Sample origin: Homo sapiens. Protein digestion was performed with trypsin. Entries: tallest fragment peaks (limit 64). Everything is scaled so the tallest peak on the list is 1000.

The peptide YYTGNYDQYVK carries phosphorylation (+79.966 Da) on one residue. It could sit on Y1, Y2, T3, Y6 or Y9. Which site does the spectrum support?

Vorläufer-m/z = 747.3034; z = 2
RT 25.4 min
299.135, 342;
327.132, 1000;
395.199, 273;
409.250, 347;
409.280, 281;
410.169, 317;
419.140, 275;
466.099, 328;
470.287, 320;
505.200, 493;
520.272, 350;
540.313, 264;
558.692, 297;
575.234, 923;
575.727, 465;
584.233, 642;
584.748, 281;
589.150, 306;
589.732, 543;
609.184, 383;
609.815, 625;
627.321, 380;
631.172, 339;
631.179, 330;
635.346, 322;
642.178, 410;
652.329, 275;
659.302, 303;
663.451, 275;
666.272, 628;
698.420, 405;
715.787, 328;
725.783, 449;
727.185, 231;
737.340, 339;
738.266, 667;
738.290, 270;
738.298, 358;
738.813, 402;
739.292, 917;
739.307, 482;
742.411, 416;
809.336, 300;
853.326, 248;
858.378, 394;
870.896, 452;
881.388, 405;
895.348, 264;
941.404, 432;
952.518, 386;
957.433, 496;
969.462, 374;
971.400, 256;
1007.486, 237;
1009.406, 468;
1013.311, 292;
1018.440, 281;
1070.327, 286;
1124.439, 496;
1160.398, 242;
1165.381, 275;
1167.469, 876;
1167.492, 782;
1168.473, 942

Site: Y6. Peptide: YYTGNY(+79.97)DQYVK. Supporting ion data: y7(2+) at 505.200, y6 at 895.348 and y7 at 1009.406. Fit: Y6, not T3. The evidence from y3 at 409.250 and y5 at 652.329 fits Y6 and not Y9. The observation of b2 at 327.132, y9(2+) at 584.233 and y9 at 1167.469 is consistent with Y6 and inconsistent with Y2.

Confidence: high, 99%
Peak annotations:
ion	m/z
a2	299.135
b2	327.132
y3	409.250
b3-H2O	410.169
y7(2+)	505.200
y4-NH3	520.272
y9-H2O(2+)	575.234
y9-NH3(2+)	575.727
y9(2+)	584.233
y5	652.329
precursor-H2O(2+)	738.298
y6	895.348
y7	1009.406
y9	1167.469
y9 M+1	1168.473